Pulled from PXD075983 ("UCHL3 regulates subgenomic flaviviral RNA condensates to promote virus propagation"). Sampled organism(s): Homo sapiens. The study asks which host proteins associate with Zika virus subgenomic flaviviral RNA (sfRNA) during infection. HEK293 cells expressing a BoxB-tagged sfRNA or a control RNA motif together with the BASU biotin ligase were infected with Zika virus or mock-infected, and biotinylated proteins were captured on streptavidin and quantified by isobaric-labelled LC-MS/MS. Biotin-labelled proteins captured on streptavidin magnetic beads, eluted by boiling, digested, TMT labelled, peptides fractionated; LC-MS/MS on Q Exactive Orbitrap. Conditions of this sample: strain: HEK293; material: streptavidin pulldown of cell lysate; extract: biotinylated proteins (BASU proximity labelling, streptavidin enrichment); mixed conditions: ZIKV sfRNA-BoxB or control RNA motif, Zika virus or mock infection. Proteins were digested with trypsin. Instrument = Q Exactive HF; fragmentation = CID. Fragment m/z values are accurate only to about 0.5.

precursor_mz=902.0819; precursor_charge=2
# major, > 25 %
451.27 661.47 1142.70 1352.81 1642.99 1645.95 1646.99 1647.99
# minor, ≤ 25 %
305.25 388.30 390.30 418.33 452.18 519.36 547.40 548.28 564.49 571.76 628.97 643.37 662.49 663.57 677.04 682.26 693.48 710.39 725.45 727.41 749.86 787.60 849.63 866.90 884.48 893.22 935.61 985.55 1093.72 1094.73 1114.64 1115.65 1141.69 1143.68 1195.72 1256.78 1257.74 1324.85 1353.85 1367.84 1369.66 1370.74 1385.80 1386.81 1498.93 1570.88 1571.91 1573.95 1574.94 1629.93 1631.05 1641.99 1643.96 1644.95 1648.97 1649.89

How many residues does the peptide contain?
The peptide is 7 residues long.

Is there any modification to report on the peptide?
Yes, modified as follows: a TMTpro tag on the N-terminus, a TMTpro tag on K4 and a TMTpro tag on K7.

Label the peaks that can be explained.
- 390.30: a1
- 418.33: b1
- 451.27: y1
- 452.18: y1 M+1
- 519.36: a2
- 547.40: b2 or y4++
- 564.49: y2
- 628.97: y5++
- 643.37: y3-H2O
- 661.47: y3
- 662.49: y3 M+1
- 677.04: b6++
- 682.26: a3
- 693.48: y6++
- 710.39: b3
- 893.22: parent-H2O++
- 1093.72: y4
- 1094.73: y4 M+1
- 1114.64: a4
- 1142.70: b4
- 1143.68: b4 M+1
- 1256.78: y5
- 1257.74: y5 M+1
- 1324.85: a6
- 1352.81: b6
- 1353.85: b6 M+1
- 1367.84: y6-H2O
- 1385.80: y6
- 1386.81: y6 M+1

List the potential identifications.
1) (tmtpro)-LEYK(tmtpro)PIK(tmtpro) | 99%

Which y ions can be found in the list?
y1, y2, y3, y4, y5 and y6.